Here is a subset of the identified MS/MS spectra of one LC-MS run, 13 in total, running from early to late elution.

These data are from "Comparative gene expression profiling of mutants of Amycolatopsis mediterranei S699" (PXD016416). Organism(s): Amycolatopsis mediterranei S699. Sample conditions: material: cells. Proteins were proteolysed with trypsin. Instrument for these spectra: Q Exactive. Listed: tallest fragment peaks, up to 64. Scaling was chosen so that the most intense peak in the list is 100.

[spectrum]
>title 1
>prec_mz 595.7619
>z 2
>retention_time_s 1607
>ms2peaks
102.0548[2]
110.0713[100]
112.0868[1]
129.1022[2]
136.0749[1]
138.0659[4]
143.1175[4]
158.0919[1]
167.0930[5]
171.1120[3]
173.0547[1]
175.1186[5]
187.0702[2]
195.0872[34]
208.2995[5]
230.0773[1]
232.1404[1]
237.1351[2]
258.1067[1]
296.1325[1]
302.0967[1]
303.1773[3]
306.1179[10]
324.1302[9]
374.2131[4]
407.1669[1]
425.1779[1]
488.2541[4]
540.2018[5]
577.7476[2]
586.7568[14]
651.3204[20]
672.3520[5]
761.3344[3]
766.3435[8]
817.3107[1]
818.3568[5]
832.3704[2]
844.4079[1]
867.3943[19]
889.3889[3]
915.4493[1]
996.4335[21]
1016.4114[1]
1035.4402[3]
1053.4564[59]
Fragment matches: {"y1": 175.1186, "y2": 232.1404, "y3": 303.1773, "y4": 374.2131, "y5": 488.2541, "y6": 651.3204, "y7": 766.3435, "y8": 867.3943, "y9": 996.4335, "y10": 1053.4564, "b2": 195.0872, "b3": 324.1302, "b4": 425.1779, "b5": 540.2018, "b7": 817.3107, "b10": 1016.4114, "y1-NH3": 158.0919, "y10-H2O": 1035.4402, "b3-H2O": 306.1179, "b4-H2O": 407.1669, "a2": 167.0930, "a3": 296.1325, "precursor-H2O(2+)": 586.7568, "internal GE": 187.0702, "imm(E)": 102.0548, "imm(H)": 110.0713, "imm(R-NH3)": 112.0868, "imm(Y)": 136.0749}
Proposed sequence: HGETDYNAAGR
Reliability: almost certain, 99%
Mods: none

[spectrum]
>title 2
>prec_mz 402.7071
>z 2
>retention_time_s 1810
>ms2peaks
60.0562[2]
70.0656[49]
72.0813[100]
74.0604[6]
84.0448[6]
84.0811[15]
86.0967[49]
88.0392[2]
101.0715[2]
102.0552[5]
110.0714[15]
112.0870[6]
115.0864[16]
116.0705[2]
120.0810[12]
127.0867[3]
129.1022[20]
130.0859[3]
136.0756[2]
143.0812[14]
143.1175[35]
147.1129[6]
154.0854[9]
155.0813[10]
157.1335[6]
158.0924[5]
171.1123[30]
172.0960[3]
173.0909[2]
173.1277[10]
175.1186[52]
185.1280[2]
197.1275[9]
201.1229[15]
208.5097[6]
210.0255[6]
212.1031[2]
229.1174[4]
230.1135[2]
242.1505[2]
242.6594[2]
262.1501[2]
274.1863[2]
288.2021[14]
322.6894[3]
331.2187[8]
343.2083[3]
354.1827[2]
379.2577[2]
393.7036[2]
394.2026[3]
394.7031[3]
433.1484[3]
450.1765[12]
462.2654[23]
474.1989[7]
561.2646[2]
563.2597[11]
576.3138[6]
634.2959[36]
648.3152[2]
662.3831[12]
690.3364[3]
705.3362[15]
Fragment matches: {"y1": 175.1186, "y3": 450.1765, "y4": 563.2597, "y5": 634.2959, "y6": 705.3362, "b2": 171.1123, "b3": 242.1505, "y1-NH3": 158.0924, "y3-NH3": 433.1484, "a2": 143.1175, "precursor-H2O(2+)": 393.7036, "internal AA-CO": 115.0864, "internal AA": 143.0812, "internal AL-CO": 157.1335, "internal AL": 185.1280, "imm(V)": 72.0813, "imm(L/I)": 86.0967, "imm(D)": 88.0392, "imm(R-NH3)": 112.0870}
Proposed sequence: VAALC(+57.02)DR
Reliability: almost certain, 99%
Mods: carbamidomethylation on C5

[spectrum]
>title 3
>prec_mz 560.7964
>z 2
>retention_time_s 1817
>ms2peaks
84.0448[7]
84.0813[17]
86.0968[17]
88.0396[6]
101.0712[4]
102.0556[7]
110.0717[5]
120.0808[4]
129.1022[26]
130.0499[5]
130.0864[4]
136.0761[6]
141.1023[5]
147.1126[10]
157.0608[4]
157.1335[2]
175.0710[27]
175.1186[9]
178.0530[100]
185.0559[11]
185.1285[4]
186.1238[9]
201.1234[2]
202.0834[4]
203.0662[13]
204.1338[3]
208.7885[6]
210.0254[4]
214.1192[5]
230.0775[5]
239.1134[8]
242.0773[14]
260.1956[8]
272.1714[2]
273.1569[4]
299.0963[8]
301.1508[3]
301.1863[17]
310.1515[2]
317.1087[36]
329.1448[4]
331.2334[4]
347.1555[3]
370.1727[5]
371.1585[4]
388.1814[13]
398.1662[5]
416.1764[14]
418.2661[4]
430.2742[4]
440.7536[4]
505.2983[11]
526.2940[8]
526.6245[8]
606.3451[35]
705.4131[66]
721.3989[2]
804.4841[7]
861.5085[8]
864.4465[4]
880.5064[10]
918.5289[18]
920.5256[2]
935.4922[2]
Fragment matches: {"y1": 147.1126, "y2": 260.1956, "y3": 331.2334, "y4": 418.2661, "y5": 505.2983, "y6": 606.3451, "y7": 705.4131, "y8": 804.4841, "y9": 861.5085, "y10": 918.5289, "b2": 203.0662, "b4": 317.1087, "b5": 416.1764, "y1-H2O": 129.1022, "y1-NH3": 130.0864, "b2-H2O": 185.0559, "b3-H2O": 242.0773, "b4-H2O": 299.0963, "b5-H2O": 398.1662, "a1": 88.0396, "a2": 175.0710, "a5": 388.1814, "internal AL-CO": 157.1335, "internal AL": 185.1285, "internal VT": 201.1234, "internal SGG": 202.0834, "internal GGV": 214.1192, "internal SGGV": 301.1508, "internal TSSA": 347.1555, "imm(K-NH3)": 84.0813, "imm(L/I)": 86.0968}
Proposed sequence: DSGGVVTSSALK
Reliability: almost certain, 99%
Mods: none

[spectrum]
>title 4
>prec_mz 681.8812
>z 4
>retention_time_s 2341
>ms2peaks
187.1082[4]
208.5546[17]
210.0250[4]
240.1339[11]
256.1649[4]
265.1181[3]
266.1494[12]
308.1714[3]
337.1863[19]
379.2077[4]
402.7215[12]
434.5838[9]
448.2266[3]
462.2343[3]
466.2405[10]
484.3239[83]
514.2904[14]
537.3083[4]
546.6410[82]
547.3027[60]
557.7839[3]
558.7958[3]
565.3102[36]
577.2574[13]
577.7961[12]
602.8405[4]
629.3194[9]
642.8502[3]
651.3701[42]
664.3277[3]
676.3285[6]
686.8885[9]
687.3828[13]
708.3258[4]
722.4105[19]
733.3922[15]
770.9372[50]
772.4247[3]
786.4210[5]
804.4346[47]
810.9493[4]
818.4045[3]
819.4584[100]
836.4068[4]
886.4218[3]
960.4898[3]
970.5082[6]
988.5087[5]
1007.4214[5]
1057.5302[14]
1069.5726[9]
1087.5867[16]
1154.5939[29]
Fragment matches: {"y4": 484.3239, "y11(2+)": 602.8405, "y12(2+)": 651.3701, "y12(3+)": 434.5838, "y13(2+)": 686.8885, "y14(2+)": 722.4105, "y15(2+)": 770.9372, "y15(3+)": 514.2904, "y16(2+)": 819.4584, "y16(3+)": 546.6410, "b3": 308.1714, "b4": 379.2077, "b5": 466.2405, "b6": 565.3102, "b8": 733.3922, "b9": 804.4346, "b9(2+)": 402.7215, "b12": 1087.5867, "y12-NH3(2+)": 642.8502, "y16-NH3(2+)": 810.9493, "b5-H2O": 448.2266, "b6-H2O": 547.3027, "b9-H2O": 786.4210, "b11-H2O": 970.5082, "b12-H2O": 1069.5726, "internal SV": 187.1082, "internal PAA": 240.1339, "internal PPA": 266.1494, "internal PAAP": 337.1863}
Proposed sequence: GIHASVPAAPSVPPAAPPPASRPDPVIR
Reliability: almost certain, 99%
Mods: none

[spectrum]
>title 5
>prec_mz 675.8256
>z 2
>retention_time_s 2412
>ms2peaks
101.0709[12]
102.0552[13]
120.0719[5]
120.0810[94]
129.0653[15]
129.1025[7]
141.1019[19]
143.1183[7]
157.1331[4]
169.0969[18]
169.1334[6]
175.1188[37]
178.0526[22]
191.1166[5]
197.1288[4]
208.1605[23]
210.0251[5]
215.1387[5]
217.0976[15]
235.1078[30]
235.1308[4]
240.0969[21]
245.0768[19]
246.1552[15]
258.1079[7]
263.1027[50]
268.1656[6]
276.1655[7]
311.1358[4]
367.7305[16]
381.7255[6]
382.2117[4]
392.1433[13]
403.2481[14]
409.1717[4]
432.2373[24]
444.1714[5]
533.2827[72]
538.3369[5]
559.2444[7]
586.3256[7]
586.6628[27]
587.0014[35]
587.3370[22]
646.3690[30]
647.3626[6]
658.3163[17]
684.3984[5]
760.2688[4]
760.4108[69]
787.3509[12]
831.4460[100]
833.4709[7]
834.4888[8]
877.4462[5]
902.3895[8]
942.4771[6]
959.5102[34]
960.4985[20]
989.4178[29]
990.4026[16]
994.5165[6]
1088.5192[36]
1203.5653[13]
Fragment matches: {"y1": 175.1188, "y2": 246.1552, "y3": 432.2373, "y4": 533.2827, "y5": 646.3690, "y6": 760.4108, "y7": 831.4460, "y8": 959.5102, "y10": 1203.5653, "b2": 263.1027, "b3": 392.1433, "y8-NH3": 942.4771, "b8-NH3": 902.3895, "a2": 235.1078, "internal IT-H2O": 197.1288, "internal IT": 215.1387, "internal EQ-H2O": 240.0969, "internal DE": 245.0768, "internal EQ": 258.1079, "internal DEQA": 444.1714, "imm(Q)": 101.0709, "imm(E)": 102.0552, "imm(F)": 120.0810}
Proposed sequence: FDEQANITWAR
Reliability: almost certain, 99%
Mods: none

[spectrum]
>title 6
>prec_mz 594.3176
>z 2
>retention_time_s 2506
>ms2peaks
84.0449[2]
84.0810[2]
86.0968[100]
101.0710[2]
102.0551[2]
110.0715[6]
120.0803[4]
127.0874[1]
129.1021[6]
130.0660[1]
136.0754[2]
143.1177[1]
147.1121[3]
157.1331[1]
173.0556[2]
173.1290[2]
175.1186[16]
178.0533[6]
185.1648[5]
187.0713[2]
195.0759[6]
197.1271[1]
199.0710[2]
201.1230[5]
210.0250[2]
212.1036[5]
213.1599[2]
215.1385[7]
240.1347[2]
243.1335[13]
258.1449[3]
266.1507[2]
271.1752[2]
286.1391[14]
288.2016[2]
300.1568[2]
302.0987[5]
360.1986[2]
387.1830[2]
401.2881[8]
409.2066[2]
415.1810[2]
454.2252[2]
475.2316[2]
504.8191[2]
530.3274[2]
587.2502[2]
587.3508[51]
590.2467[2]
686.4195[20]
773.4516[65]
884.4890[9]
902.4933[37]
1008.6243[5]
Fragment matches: {"y1": 175.1186, "y2": 288.2016, "y3": 401.2881, "y4": 530.3274, "y5": 587.3508, "y6": 686.4195, "y7": 773.4516, "y8": 902.4933, "b2": 173.0556, "b3": 286.1391, "b4": 415.1810, "y2-NH3": 271.1752, "y8-H2O": 884.4890, "a3": 258.1449, "internal GE": 187.0713, "internal IE-CO": 215.1385, "internal IE": 243.1335, "internal GEI": 300.1568, "imm(E-H2O)": 84.0449, "imm(L/I)": 86.0968, "imm(E)": 102.0551}
Proposed sequence: GDIESVGEIIR
Reliability: almost certain, 99%
Mods: none

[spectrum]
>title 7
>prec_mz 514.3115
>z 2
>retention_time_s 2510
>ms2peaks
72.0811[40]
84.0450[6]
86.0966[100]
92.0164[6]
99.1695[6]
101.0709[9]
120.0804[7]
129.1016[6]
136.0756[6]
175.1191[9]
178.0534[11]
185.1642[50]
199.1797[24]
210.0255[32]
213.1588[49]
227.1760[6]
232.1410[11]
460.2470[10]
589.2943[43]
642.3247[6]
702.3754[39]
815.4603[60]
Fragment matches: {"y1": 175.1191, "y2": 232.1410, "y4": 460.2470, "y5": 589.2943, "y6": 702.3754, "y7": 815.4603, "b2": 213.1588, "a2": 185.1642, "internal LL-CO": 199.1797, "internal LL": 227.1760, "imm(V)": 72.0811, "imm(E-H2O)": 84.0450, "imm(L/I)": 86.0966}
Proposed sequence: VLLIEVEGR
Reliability: almost certain, 99%
Mods: none

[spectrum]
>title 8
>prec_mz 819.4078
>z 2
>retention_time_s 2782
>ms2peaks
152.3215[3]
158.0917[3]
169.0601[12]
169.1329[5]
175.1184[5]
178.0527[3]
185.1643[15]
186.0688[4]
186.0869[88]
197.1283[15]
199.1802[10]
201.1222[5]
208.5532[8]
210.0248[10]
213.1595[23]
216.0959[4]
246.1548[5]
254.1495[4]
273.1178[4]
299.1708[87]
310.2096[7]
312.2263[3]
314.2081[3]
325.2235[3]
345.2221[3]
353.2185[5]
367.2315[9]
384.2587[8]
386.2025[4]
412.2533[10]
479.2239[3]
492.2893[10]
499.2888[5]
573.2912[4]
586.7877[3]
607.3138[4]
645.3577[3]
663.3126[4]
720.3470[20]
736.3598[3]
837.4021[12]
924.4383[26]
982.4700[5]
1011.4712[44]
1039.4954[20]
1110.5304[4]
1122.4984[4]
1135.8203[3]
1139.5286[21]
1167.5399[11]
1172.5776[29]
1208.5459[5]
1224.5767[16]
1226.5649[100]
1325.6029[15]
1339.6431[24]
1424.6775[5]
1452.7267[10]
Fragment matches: {"y1": 175.1184, "y2": 246.1548, "y3": 345.2221, "y4": 492.2893, "y5": 607.3138, "y6": 736.3598, "y7": 837.4021, "y8": 924.4383, "y9": 1011.4712, "y10": 1139.5286, "y11": 1226.5649, "y12": 1339.6431, "y13": 1452.7267, "b2": 186.0869, "b3": 299.1708, "b4": 412.2533, "b5": 499.2888, "y10-NH3": 1122.4984, "y11-H2O": 1208.5459, "b2-NH3": 169.0601, "a2": 158.0917, "a4": 384.2587, "internal IS": 201.1222, "internal SQ": 216.0959, "internal LIS": 314.2081}
Proposed sequence: GQLISQSSTEDFVAR
Reliability: almost certain, 99%
Mods: none
Further peaks fit a co-eluting peptide: LVVTGGAGYVGSVC(+57.02)AAR, charge 2, m/z 818.93; its peaks: b2 213.1595, b3 312.2263, y7 720.3470, y9 982.4700, y10 1039.4954, y11 1110.5304, y13 1224.5767

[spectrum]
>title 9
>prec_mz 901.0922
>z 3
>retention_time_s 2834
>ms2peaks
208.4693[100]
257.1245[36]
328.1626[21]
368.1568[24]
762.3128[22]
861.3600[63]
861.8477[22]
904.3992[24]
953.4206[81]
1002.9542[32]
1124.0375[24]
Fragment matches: {"y6": 762.3128, "y8": 904.3992, "y17(2+)": 861.3600, "y19(2+)": 953.4206, "y20(2+)": 1002.9542, "b4": 257.1245, "b5": 328.1626}
Proposed sequence: GAAGAQGALVAIANSGSQASDAAHTM(+15.99)SDR
Reliability: highly likely, 90%
Mods: oxidation on M26

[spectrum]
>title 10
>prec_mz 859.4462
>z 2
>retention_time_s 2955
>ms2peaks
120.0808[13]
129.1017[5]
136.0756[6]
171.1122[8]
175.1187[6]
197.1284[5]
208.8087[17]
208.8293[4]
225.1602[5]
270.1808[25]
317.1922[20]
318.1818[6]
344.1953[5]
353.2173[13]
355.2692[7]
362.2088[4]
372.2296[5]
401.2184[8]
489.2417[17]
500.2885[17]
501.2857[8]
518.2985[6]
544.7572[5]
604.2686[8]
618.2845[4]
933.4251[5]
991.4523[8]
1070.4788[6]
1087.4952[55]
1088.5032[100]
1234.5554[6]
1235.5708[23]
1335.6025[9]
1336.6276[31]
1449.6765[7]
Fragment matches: {"y1": 175.1187, "y3": 317.1922, "y5": 489.2417, "y6": 604.2686, "y9": 933.4251, "y11": 1087.4952, "y12": 1234.5554, "y13": 1335.6025, "b2": 171.1122, "b3": 270.1808, "y11-NH3": 1070.4788, "internal ITF-H2O": 344.1953, "internal ITF": 362.2088, "imm(F)": 120.0808}
Proposed sequence: IGVITFPGTLDDGDAAR
Reliability: almost certain, 99%
Mods: none

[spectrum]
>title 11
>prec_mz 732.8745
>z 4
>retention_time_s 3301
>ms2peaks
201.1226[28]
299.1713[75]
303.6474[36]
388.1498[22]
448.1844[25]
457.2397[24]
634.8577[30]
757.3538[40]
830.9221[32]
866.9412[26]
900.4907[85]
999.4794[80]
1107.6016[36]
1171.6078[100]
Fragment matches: {"y8": 900.4907, "y11": 1171.6078, "y15(2+)": 830.9221, "b3": 299.1713, "b5": 457.2397, "b8": 757.3538, "b10": 999.4794, "internal AFND": 448.1844}
Proposed sequence: AVQASGQDIEVVAFNDLGDVATM(+15.99)AHLLK
Reliability: highly likely, 90%
Mods: oxidation on M23

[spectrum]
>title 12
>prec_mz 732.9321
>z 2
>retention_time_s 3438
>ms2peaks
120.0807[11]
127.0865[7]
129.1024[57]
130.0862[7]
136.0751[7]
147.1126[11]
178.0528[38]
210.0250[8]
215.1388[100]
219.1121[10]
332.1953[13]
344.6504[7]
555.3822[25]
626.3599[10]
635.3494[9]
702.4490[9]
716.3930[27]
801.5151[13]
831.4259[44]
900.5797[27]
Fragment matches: {"y1": 147.1126, "y5": 555.3822, "y6": 702.4490, "y7": 801.5151, "y8": 900.5797, "y1-H2O": 129.1024, "y1-NH3": 130.0862, "a2": 127.0865, "imm(F)": 120.0807}
Proposed sequence: GPGGPAQVVFPVLVK
Reliability: highly likely, 90%
Mods: none

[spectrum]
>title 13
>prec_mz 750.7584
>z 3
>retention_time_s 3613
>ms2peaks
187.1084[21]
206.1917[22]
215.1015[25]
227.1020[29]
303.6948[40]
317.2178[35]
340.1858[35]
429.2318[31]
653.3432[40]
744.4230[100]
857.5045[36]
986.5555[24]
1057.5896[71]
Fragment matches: {"y3": 317.2178, "y7": 744.4230, "y8": 857.5045, "b2": 215.1015, "b4": 429.2318, "a2": 187.1084, "internal PE": 227.1020, "internal PEL": 340.1858, "internal PELLAE": 653.3432}
Proposed sequence: VDLTPELLAEIAQIDNVVAVK
Reliability: highly likely, 90%
Mods: none